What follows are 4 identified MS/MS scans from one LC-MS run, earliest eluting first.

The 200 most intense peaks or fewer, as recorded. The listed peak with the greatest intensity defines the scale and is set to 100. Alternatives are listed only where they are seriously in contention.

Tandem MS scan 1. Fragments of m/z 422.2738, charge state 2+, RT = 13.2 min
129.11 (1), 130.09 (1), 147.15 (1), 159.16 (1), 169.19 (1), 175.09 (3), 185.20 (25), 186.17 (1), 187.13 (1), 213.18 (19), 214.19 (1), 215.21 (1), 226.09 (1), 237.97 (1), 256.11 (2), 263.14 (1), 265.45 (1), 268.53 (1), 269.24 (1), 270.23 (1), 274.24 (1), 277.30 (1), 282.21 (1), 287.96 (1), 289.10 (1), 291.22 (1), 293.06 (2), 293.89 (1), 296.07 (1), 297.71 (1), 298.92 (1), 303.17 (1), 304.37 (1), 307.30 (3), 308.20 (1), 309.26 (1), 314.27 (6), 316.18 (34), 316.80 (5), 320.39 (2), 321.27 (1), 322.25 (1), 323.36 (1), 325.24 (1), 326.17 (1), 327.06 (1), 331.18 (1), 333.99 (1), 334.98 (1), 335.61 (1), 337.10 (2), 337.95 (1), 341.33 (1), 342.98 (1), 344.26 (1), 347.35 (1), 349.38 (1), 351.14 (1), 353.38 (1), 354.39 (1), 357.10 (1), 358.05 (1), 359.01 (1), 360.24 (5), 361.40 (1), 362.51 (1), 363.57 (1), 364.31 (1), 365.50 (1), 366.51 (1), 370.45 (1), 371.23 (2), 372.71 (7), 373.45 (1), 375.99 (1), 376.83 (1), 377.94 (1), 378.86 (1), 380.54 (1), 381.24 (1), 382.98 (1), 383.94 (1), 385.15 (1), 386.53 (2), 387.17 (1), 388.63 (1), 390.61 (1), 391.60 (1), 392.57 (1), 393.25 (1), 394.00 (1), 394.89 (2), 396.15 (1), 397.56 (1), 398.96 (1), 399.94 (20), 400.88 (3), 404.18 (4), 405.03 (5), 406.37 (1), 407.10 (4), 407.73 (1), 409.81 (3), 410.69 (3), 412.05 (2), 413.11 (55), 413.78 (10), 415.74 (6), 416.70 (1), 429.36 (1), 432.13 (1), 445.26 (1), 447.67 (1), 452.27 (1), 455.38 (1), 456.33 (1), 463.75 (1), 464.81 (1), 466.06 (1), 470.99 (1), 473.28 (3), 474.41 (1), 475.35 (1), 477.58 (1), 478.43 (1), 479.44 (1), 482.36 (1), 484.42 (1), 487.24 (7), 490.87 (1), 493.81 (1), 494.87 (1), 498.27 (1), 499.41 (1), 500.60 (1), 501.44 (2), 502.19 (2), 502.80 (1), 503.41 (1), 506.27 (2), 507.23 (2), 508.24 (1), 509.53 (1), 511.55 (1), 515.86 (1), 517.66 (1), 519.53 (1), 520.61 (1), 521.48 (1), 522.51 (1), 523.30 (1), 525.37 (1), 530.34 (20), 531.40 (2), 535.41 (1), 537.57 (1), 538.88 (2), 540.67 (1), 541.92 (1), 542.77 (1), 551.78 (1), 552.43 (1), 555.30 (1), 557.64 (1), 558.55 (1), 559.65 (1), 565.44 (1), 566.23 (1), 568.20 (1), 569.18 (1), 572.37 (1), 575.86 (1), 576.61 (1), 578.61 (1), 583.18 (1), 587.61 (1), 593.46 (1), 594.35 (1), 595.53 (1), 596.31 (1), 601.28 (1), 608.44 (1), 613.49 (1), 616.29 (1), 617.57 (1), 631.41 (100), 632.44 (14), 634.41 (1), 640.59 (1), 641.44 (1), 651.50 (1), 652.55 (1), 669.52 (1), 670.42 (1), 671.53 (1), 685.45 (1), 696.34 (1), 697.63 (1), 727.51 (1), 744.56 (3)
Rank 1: VITGLK(+57.02)R [0.90]
Modified residues: carbamidomethylation on K6
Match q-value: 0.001
Order not shown by the fragments: none
Matched peaks:
175.09  y1
360.24  y2
473.28  y3
530.34  y4
631.41  y5
316.18  y5++
744.56  y6
372.71  y6++
213.18  b2
314.27  b3
185.20  a2
413.11  precursor-H2O++
361.40  y2 M+1
474.41  y3 M+1
531.40  y4 M+1
632.44  y5 M+1

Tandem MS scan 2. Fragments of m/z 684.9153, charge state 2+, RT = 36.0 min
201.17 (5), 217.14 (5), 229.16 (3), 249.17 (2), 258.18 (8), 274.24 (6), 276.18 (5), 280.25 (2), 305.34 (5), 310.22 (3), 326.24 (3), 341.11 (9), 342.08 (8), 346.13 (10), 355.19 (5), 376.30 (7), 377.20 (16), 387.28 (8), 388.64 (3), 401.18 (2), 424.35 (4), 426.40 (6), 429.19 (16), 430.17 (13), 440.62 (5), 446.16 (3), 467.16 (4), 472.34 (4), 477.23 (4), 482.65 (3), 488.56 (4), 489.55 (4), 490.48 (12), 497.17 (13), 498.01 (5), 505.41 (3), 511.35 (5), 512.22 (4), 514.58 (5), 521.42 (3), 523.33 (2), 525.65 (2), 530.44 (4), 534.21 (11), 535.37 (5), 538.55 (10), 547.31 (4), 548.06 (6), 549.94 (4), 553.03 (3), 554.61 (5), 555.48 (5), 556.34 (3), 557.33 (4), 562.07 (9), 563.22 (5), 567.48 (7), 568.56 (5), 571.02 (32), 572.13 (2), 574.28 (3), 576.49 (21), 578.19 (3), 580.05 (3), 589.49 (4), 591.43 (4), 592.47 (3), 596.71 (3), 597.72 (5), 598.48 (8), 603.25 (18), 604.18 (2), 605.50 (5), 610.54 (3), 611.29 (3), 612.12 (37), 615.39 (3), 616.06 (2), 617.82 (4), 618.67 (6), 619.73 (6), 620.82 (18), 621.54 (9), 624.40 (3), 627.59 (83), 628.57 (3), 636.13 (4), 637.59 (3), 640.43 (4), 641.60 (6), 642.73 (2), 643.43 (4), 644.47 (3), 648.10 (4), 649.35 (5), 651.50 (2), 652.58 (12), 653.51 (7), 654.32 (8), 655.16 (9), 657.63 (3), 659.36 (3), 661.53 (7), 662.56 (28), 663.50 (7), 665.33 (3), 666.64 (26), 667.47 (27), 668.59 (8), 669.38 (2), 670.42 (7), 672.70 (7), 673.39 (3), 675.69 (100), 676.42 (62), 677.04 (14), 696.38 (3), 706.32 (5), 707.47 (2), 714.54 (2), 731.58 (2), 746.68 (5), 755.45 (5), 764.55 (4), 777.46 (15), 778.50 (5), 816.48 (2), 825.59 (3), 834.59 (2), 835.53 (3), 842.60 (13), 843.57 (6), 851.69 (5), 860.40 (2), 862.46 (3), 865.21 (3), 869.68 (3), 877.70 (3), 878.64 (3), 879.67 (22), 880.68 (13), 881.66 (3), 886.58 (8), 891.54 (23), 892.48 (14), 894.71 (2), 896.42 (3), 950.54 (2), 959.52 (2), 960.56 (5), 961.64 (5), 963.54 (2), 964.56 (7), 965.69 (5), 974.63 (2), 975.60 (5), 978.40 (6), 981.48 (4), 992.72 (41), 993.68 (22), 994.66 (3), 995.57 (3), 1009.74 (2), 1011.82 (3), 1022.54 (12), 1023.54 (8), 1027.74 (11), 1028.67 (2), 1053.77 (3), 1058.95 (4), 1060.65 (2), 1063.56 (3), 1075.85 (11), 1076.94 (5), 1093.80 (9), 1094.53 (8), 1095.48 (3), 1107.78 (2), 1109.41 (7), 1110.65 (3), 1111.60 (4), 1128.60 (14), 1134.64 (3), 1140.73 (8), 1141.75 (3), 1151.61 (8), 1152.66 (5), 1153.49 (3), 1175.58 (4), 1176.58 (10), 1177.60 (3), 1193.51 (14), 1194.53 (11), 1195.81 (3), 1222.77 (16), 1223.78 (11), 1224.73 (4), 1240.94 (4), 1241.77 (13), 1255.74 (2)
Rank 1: DILK(+57.02)RPVITEK [0.90]
Modified residues: carbamidomethylation on K4
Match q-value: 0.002
Order not shown by the fragments: R5-P6
Matched peaks:
276.18  y2
377.20  y3
490.48  y4
589.49  y5
842.60  y7
1027.74  y8
1140.73  y9
571.02  y9++
627.59  y10++
229.16  b2
879.67  b7
992.72  b8
1093.80  b9
1222.77  b10
612.12  b10++
258.18  y2-H2O
1075.85  b9-H2O
201.17  a2
675.69  precursor-H2O++
843.57  y7 M+1
880.68  b7 M+1
993.68  b8 M+1
1028.67  y8 M+1
1076.94  b9-H2O M+1
1141.75  y9 M+1
1223.78  b10 M+1

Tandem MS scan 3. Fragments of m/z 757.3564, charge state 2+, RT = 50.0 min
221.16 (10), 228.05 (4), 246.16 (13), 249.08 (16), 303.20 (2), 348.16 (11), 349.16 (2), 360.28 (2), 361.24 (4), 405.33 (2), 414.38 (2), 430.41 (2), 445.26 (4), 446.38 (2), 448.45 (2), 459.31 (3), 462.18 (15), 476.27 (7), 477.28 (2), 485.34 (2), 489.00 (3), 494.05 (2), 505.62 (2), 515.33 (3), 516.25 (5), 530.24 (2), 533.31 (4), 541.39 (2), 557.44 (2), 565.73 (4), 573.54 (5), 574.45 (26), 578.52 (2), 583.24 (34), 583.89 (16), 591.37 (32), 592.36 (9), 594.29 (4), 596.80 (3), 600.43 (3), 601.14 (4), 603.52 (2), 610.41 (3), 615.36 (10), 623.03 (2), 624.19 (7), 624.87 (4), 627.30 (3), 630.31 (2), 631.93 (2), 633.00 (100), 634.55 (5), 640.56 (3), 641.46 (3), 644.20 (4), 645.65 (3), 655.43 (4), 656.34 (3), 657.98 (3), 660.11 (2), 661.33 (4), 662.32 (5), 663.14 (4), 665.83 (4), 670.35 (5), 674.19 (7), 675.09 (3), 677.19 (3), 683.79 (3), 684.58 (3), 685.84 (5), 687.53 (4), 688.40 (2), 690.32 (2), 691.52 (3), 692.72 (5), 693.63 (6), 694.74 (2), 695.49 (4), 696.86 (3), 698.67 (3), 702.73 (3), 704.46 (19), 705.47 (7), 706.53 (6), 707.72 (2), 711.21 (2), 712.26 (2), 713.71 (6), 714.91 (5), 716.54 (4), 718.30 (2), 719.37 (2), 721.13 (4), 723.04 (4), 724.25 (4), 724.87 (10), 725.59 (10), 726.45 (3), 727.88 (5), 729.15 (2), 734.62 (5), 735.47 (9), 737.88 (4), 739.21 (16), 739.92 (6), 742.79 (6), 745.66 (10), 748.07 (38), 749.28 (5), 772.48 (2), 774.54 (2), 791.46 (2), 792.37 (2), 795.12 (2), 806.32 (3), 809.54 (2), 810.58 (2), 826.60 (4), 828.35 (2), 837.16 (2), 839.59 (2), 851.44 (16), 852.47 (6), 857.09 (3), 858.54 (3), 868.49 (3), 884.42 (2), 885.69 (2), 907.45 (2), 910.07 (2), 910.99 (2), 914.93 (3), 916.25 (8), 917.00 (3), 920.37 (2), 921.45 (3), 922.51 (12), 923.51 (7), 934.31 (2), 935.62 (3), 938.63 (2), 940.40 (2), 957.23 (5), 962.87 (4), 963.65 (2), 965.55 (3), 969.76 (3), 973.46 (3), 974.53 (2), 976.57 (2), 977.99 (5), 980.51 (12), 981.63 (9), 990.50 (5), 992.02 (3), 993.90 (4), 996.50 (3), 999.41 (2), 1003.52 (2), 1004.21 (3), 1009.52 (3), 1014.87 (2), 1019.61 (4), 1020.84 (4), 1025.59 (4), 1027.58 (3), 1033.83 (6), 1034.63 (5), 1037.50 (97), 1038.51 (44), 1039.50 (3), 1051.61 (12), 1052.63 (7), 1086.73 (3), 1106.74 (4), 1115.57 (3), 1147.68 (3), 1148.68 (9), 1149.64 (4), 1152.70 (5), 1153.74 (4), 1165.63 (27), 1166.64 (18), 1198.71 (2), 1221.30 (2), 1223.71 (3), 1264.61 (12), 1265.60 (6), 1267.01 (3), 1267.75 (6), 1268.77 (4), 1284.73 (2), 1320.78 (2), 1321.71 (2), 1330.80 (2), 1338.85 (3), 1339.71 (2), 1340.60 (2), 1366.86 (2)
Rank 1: TFVQGEM(+15.99)IETDAR via the M+1 peak [0.99]
Modified residues: oxidation on M7
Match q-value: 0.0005
Order not shown by the fragments: T1-F2, A12-R13
Matched peaks:
246.16  y2
361.24  y3
462.18  y4
591.37  y5
704.46  y6
851.44  y7
980.51  y8
1037.50  y9
1165.63  y10
583.24  y10++
1264.61  y11
633.00  y11++
249.08  b2
348.16  b3
476.27  b4
533.31  b5
662.32  b6
922.51  b8
1051.61  b9
1148.68  y10-NH3
459.31  b4-NH3
515.33  b5-H2O
516.25  b5-NH3
221.16  a2
574.45  y10-H2O++ or y5-NH3
748.07  precursor-H2O++
477.28  b4 M+1
592.36  y5 M+1
705.47  y6 M+1
852.47  y7 M+1
923.51  b8 M+1
981.63  y8 M+1
1038.51  y9 M+1
1052.63  b9 M+1
1149.64  y10-NH3 M+1
1166.64  y10 M+1
1265.60  y11 M+1

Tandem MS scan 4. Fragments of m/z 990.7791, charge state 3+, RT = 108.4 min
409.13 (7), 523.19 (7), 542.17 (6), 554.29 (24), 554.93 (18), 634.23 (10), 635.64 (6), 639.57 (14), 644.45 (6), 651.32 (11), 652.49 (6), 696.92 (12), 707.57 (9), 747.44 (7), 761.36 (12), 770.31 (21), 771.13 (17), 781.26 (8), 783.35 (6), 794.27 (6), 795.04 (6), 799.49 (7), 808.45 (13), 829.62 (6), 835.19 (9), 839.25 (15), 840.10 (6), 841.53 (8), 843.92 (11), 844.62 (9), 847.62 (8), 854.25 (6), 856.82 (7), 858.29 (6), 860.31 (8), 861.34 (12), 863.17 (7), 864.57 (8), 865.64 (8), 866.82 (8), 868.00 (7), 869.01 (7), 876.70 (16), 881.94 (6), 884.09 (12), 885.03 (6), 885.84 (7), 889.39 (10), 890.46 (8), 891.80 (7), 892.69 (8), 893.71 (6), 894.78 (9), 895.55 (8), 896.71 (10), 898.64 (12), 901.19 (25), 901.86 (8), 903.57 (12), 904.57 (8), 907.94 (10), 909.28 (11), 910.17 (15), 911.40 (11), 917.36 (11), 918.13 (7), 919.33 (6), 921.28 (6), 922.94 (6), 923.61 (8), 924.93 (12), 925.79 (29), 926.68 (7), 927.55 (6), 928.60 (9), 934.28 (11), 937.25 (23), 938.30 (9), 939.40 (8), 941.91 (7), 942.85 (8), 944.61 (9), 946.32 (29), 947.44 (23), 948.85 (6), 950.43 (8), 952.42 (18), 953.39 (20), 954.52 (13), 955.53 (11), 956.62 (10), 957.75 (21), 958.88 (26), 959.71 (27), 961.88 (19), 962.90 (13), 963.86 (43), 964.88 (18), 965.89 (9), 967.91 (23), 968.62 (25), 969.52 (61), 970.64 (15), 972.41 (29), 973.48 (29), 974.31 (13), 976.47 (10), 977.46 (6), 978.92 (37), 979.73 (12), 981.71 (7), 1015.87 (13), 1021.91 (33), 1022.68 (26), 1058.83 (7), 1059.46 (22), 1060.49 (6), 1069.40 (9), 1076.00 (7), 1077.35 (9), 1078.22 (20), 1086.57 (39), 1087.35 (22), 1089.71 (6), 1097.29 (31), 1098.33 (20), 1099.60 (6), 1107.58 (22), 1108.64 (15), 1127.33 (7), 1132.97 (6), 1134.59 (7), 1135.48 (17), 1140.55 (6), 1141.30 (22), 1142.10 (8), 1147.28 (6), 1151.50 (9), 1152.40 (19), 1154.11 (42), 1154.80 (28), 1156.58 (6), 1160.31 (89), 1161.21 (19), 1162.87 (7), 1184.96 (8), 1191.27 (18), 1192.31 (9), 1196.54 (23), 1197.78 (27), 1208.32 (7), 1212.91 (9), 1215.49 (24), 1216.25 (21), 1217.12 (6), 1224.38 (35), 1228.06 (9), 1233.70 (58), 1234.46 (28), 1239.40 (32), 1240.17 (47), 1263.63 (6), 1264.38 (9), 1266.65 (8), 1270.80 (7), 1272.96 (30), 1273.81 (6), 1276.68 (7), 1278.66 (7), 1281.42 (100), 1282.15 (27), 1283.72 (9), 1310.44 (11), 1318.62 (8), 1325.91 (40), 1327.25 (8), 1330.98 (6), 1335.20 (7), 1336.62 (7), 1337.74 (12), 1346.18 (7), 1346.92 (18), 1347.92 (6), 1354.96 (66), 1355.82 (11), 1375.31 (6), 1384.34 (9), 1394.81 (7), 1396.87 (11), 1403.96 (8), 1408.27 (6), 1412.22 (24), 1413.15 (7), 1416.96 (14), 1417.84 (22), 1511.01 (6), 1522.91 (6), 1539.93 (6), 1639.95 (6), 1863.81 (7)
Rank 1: M(+15.99)NFNQFENQNFFNGNPSDTFKDLGK via the M+1 peak [0.95]
Modified residues: oxidation on M1
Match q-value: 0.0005
Order not shown by the fragments: M1-N2, N8-Q9, G14-N15, P16-S17, F20-D22, L23-K25
Matched peaks:
707.57  y6
808.45  y7
923.61  y8
1107.58  y10
1278.66  y12
696.92  y13++
1539.93  y14
843.92  y15++
901.19  y16++
1021.91  y18++
1086.57  y19++
1160.31  y20++
1224.38  y21++
1281.42  y22++
1354.96  y23++
409.13  b3
523.19  b4
651.32  b5
1327.25  b22++
634.23  b5-NH3
1152.40  b9-NH3
770.31  y14++ or a6
652.49  b5 M+1
1108.64  y10 M+1

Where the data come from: The sample was prepared from Staphylococcus aureus subsp. aureus str. Newman. Experimental condition: strain: Newman; material: cells; medium: chemically defined medium without methionine; treatment: methionine addition after methionine deprivation; dose: 10 mM methionine; time: 60 min after methionine addition; method: Orbitrap Elite, label-free. Cleaved with trypsin. MS2 fragmentation method: CID. Low-resolution MS/MS; allow 0.5 m/z on fragment masses.